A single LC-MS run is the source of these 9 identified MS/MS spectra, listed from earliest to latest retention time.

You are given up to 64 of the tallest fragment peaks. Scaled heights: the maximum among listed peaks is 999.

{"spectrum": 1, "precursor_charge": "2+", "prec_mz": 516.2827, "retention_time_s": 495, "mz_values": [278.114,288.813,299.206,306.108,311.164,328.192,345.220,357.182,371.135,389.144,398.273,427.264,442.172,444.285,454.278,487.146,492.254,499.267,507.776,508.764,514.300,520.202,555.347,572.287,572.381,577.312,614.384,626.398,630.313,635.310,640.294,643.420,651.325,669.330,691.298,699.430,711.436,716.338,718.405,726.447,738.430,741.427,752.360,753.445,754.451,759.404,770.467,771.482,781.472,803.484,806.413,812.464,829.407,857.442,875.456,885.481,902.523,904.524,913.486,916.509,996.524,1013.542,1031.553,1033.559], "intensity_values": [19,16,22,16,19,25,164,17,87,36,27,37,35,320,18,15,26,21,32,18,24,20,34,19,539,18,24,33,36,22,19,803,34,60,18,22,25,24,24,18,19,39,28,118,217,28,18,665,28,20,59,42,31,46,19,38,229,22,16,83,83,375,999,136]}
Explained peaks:
345.220: y3
444.285: y4
572.381: y5
643.420: y6
771.482: y7
902.523: y8
389.144: b3
857.442: b8
328.192: y3-NH3
427.264: y4-NH3
555.347: y5-NH3
626.398: y6-NH3
754.451: y7-NH3
885.481: y8-NH3
371.135: b3-H2O
442.172: b4-H2O
669.330: b6-H2O
507.776: p-NH3^2+
1031.553: p
299.206: int AKV
398.273: int KVAV
Call: EMQAKVAVR (99%)
Precursor mass error: -8.2 ppm; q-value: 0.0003; Source protein: Leupaxin (LPXN, O60711); Position in protein: 102-110

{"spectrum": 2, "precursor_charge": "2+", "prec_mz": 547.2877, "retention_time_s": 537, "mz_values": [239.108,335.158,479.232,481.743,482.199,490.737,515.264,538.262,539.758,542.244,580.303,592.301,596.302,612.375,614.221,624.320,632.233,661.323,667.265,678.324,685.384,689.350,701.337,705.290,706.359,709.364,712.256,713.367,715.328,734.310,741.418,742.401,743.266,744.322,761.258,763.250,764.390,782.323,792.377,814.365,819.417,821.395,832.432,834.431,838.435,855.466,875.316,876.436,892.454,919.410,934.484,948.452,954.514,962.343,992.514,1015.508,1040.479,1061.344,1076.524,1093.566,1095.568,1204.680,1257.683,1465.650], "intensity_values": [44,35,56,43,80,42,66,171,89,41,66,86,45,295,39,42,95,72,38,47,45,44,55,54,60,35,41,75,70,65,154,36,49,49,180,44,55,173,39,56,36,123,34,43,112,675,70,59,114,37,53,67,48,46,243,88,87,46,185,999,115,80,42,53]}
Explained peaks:
612.375: y5
741.418: y6
855.466: y7
992.514: y8
239.108: b2
482.199: b4
678.324: b6
834.431: b7
481.743: b8^2+
838.435: y7-NH3
335.158: b3-H2O
1093.566: p
Call: THNEPVRQL (99%)
Precursor mass error: -6.2 ppm; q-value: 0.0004; Source protein: Exopolyphosphatase PRUNE1 (PRUNE1, Q86TP1); Position in protein: 291-299

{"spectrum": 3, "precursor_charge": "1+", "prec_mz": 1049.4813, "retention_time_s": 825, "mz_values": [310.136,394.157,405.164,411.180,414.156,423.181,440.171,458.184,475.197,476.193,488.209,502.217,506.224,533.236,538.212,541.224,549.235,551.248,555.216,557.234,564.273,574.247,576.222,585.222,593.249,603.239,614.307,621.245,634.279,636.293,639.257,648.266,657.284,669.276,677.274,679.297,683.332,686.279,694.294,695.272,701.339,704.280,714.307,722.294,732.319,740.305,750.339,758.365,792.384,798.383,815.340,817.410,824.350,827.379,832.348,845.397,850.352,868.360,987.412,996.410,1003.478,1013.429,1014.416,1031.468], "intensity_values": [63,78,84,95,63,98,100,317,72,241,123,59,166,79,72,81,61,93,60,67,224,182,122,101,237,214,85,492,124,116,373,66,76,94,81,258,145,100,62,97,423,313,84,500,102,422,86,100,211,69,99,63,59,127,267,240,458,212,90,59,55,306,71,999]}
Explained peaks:
564.273: y5
679.297: y6
792.384: y7
614.307: b5
701.339: b6
758.365: b7
845.397: b8
683.332: b6-H2O
827.379: b8-H2O
817.410: a8
1031.468: p-H2O
Call: EQIDKSGSW (99%)
Precursor mass error: -8.1 ppm; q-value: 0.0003; Source protein: Tyrosine-protein phosphatase non-receptor type 1 (PTPN1, P18031); Position in protein: 8-16
Probable co-eluting peptide: DTTGTYTQY [z=1] - y2 310.136, y3 411.180, b5 476.193, y4 574.247, b6 639.257, y6 732.319, b7 740.305, b8 868.360

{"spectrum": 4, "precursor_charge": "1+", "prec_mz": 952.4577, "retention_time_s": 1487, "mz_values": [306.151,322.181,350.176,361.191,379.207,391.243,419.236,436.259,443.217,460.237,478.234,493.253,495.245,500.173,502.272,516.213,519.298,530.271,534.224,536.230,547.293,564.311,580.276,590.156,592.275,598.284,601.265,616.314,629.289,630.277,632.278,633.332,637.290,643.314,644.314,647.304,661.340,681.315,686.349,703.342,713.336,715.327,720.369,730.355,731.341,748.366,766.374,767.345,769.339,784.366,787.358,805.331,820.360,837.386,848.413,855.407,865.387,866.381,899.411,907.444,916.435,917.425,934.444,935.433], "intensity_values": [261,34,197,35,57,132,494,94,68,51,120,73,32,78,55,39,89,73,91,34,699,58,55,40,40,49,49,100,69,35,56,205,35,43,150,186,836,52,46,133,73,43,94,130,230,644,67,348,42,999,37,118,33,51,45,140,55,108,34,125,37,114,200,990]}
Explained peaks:
534.224: y4
647.304: y5
784.366: y6
855.407: y7
306.151: b3
419.236: b4
547.293: b5
661.340: b6
748.366: b7
516.213: y4-H2O
629.289: y5-H2O
630.277: y5-NH3
767.345: y6-NH3
837.386: y7-H2O
530.271: b5-NH3
644.314: b6-NH3
730.355: b7-H2O
731.341: b7-NH3
391.243: a4
519.298: a5
633.332: a6
720.369: a7
934.444: p-H2O
935.433: p-NH3
322.181: int AHL
379.207: int HLQ
443.217: int LQNS
493.253: int HLQN
Call: PAHLQNSW (99%)
Precursor mass error: -6.1 ppm; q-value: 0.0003; Source protein: PAT complex subunit CCDC47 (CCDC47, Q96A33); Position in protein: 126-133

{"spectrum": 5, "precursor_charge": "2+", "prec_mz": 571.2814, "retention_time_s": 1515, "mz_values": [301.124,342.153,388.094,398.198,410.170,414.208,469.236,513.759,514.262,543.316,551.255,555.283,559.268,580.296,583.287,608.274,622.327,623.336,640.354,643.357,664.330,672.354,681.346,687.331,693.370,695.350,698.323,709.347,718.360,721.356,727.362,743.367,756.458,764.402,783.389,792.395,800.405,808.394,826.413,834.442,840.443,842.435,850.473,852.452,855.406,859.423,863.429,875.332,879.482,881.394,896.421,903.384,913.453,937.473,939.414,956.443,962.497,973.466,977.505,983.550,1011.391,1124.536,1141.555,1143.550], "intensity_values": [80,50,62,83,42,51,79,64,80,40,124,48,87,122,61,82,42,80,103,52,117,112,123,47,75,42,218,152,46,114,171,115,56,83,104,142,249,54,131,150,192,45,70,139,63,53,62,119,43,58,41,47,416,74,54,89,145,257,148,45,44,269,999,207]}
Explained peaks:
342.153: y2
583.287: y4
698.323: y5
826.413: y6
913.453: y7
513.759: y8^2+
559.268: b5
672.354: b6
800.405: b7
937.473: b8
469.236: b8^2+
808.394: y6-H2O
896.421: y7-NH3
783.389: b7-NH3
1141.555: p
514.262: y8^2+ isotope
Call: DLSKDIQHW (99%)
Precursor mass error: -7.1 ppm; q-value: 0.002; Source protein: Ribonucleoside-diphosphate reductase subunit M2 (RRM2, P31350); Position in protein: 108-116

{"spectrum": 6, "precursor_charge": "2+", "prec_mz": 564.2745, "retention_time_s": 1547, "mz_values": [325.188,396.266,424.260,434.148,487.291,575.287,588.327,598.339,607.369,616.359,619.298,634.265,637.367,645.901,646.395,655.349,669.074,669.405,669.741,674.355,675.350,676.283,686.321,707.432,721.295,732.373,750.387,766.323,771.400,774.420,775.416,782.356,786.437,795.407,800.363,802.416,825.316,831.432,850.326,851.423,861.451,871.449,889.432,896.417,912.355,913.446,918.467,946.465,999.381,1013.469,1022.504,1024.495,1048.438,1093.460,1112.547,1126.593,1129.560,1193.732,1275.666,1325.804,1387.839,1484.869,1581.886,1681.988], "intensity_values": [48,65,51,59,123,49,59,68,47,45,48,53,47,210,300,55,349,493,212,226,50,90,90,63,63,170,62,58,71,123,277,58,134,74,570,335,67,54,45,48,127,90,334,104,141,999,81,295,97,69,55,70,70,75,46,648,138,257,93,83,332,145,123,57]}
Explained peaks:
686.321: y6
800.363: y7
913.446: y8
655.349: b6
802.416: b7
946.465: b9
782.356: y7-H2O
896.417: y8-NH3
774.420: a7
918.467: a9
Call: DVLNRGFSGY (99%)
Precursor mass error: -5.6 ppm; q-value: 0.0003; Source protein: Isoamyl acetate-hydrolyzing esterase 1 homolog (IAH1, Q2TAA2); Position in protein: 48-57

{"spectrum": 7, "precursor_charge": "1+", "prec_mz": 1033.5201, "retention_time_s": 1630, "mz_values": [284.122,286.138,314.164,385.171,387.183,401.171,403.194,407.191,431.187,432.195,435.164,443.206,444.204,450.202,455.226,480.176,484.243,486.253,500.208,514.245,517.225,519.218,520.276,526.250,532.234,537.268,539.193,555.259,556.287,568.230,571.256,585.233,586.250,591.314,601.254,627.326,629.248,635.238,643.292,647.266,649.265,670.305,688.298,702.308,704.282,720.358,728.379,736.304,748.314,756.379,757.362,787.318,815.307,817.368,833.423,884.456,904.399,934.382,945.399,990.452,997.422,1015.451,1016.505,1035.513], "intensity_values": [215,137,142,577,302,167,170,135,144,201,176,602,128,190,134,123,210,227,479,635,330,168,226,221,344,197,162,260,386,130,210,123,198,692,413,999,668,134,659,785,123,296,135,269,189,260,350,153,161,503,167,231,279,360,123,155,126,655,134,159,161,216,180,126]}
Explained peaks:
407.191: y3
520.276: y4
591.314: y5
720.358: y6
833.423: y7
314.164: b3
443.206: b4
514.245: b5
627.326: b6
756.379: b7
884.456: b8
486.253: a5
728.379: a7
1016.505: p-NH3
444.204: b4 isotope
Call: AEIEALEKM (99%)
Precursor mass error: -3.2 ppm; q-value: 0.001; Source protein: Serine/threonine-protein kinase RIO3 (RIOK3, O14730); Position in protein: 483-491

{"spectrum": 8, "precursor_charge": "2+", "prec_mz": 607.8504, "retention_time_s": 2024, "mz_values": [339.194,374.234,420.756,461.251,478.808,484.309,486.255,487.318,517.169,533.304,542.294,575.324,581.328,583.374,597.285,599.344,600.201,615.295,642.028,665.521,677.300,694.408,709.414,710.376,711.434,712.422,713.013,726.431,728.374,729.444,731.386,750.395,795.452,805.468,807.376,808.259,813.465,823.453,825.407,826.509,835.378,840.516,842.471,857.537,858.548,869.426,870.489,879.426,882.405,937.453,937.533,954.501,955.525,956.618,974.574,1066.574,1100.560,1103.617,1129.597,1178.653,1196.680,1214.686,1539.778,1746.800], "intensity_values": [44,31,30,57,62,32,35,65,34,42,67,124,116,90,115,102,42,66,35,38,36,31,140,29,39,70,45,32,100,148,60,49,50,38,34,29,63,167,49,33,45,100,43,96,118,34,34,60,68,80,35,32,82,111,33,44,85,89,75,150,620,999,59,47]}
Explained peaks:
374.234: y3
487.318: y4
729.444: y6
857.537: y7
956.618: y8
478.808: y8^2+
486.255: b4
615.295: b5
728.374: b6
542.294: b9^2+
583.374: y5-NH3
711.434: y6-H2O
712.422: y6-NH3
840.516: y7-NH3
420.756: y7-NH3^2+
597.285: b5-H2O
710.376: b6-H2O
823.453: b7-H2O
1066.574: b9-NH3
533.304: b9-H2O^2+
599.344: p-NH3^2+
1214.686: p
484.309: int KELL
Call: EEVKELLNKL (99%)
Precursor mass error: -4.6 ppm; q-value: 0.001; Source protein: E3 ubiquitin-protein ligase RNF213 (RNF213, Q63HN8); Position in protein: 1583-1592

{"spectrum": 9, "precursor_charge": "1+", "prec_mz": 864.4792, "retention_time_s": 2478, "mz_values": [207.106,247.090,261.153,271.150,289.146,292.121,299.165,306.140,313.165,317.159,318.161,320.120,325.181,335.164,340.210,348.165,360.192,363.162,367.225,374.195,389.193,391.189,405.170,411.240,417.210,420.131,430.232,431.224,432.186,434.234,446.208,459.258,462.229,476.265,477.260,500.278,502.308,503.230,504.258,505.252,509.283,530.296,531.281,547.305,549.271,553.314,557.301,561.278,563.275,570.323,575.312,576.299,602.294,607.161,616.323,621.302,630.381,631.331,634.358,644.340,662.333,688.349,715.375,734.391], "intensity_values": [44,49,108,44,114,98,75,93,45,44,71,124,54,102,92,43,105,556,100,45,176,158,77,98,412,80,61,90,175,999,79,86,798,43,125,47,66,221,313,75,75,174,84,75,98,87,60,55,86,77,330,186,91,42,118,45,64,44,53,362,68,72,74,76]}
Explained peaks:
502.308: y5
630.381: y7
306.140: b3
363.162: b4
462.229: b5
575.312: b6
662.333: b7
557.301: b6-H2O
644.340: b7-H2O
715.375: b8-H2O
207.106: a2
335.164: a4
434.234: a5
292.121: int YAG
391.189: int YAGV
Call: AYAGVISAL (98%)
Precursor mass error: -3.9 ppm; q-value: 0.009; Source protein: BRCA2-interacting transcriptional repressor EMSY (EMSY, Q7Z589); Position in protein: 27-35

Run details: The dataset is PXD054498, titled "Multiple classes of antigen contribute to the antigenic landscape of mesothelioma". The biological source of the sample is Homo sapiens. The study maps the HLA class I immunopeptidome of mesothelioma to find candidate vaccine antigens such as cancer-testis antigens, endogenous retrovirus peptides and modified peptides. This deposit holds four pleural effusion cell samples, one per patient with epithelioid mesothelioma, each analysed once; there is no control group. Experimental condition: material: pleural effusion cells; clinical group: epithelioid malignant pleural mesothelioma; extract: HLA class I peptides (W6/32 immunoprecipitation). Digestion enzyme: none used. Instrument = Bruker Daltonics timsTOF series.